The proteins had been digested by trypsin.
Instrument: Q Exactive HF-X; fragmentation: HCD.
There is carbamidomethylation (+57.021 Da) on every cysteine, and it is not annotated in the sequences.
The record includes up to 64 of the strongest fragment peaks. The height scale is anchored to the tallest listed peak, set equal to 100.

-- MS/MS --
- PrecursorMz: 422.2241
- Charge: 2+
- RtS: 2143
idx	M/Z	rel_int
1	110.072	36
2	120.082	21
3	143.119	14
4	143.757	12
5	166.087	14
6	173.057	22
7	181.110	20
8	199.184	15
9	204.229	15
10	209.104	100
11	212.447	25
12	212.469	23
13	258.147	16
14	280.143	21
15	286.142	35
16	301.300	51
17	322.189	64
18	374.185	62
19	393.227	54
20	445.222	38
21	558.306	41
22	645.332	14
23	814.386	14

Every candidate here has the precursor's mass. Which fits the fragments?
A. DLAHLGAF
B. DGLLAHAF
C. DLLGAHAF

The answer is B. Matched b and y ions: 1 for A, 6 for B and 3 for C.

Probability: 0.99
Fragment annotation:
110.072 → imm. H
120.082 → imm. F
166.087 → y1
173.057 → b2
258.147 → a3
280.143 → internal AHA
286.142 → b3
322.189 → internal LAH
374.185 → y3
393.227 → internal LAHA
445.222 → y4
558.306 → y5